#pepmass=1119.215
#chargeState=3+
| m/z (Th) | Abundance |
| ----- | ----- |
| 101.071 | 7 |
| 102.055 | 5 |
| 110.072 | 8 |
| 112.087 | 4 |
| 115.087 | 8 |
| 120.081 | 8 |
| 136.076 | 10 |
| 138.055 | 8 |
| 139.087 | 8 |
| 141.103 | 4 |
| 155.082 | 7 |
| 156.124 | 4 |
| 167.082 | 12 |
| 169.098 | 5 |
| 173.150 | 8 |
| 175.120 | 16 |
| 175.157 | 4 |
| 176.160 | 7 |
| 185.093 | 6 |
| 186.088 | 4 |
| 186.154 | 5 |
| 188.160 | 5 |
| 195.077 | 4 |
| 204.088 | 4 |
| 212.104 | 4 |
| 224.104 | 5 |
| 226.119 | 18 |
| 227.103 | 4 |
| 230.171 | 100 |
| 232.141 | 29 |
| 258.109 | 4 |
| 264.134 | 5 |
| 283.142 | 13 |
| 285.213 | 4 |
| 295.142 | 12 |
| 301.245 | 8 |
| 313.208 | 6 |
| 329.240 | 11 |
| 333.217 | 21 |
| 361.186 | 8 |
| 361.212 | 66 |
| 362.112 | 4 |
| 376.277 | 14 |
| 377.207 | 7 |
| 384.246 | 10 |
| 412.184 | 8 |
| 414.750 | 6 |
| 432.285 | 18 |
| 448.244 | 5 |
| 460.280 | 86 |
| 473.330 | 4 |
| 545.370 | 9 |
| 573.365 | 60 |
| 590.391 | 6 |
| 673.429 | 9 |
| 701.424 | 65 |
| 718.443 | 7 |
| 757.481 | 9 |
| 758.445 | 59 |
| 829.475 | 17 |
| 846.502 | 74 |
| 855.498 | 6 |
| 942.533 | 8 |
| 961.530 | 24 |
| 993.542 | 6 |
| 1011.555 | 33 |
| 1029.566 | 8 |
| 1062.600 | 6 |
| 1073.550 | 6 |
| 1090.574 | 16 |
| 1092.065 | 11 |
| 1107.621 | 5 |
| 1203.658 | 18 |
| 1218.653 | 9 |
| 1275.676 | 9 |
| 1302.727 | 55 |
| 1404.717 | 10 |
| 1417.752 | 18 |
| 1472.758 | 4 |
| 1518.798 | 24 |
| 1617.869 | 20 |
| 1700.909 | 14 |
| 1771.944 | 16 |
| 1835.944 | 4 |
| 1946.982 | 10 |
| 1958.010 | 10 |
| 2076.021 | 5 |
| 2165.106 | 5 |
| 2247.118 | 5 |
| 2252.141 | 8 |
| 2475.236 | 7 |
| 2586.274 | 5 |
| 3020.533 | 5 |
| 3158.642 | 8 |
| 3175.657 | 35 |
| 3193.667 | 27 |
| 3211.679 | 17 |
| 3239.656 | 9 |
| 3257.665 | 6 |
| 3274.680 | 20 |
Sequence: (+229.16)-MVIQGPSS(+79.97)PQGEAM(+15.99)VTDVLEDQK(+229.16)EGR - 98%
Modified residues: a TMT 6/10/11-plex tag on the N-terminus, phosphorylation on S8, oxidation on M14 and a TMT 6/10/11-plex tag on K23
Molecular formula: C132[13C]8H234N35[15N]2O51PS2
Calculated mass: 3354.6243 Da
Cleavages seen: 21 of 25
Protein match: TP53-binding protein 1 (TP53BP1, Q12888)
Taxon: Homo sapiens
Stretches of unproven order: P9-E12, A13-M14
Explained peaks:
m/z 101.07: imm Q
m/z 102.06: imm E
m/z 112.09: imm R-NH3
m/z 155.08: int. GP
m/z 167.08: int. PS-H2O
m/z 175.12: y1
m/z 185.09: int. PS
m/z 186.09: int. QG
m/z 226.12: int. PQ
m/z 230.17: tag ion
m/z 232.14: y2
m/z 258.11: int. GEA
m/z 283.14: int. QGP
m/z 333.22: a1
m/z 361.19: y3
m/z 361.21: b1
m/z 412.18: int. PQGE
m/z 414.75: y5-H2O++
m/z 432.29: a2
m/z 460.28: b2
m/z 545.37: a3
m/z 573.37: b3
m/z 673.43: a4
m/z 701.42: b4
m/z 718.44: y4
m/z 758.45: b5
m/z 829.48: y5-NH3
m/z 846.50: y5
m/z 855.50: b6
m/z 942.53: b7
m/z 961.53: y6
m/z 1011.56: b8-H3PO4
m/z 1073.55: y7-NH3
m/z 1090.57: y7
m/z 1203.66: y8
m/z 1302.73: y9
m/z 1417.75: y10
m/z 1518.80: y11
m/z 1617.87: y12
m/z 1700.91: y13-CH4SO
m/z 1771.94: y14-CH4SO
m/z 1835.94: y14
m/z 1946.98: y15-H2O
m/z 1958.01: y16-CH4SO
m/z 2247.12: y18

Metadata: The sample is from Homo sapiens. Sample conditions: strain: iPSC line with NKX2-1 GFP and SFTPC tdTomato reporters; material: iPSC-derived alveolar epithelial type 2 cells; genotype: doxycycline-inducible KRAS G12D in AAVS1; extract: phosphopeptide enrichment; tmt mix: doxycycline vs vehicle. The peptides result from digestion with trypsin. Data acquired on Q Exactive HF-X. Multiply charged fragments may be listed at their singly charged m/z, since the data were charge-deconvoluted.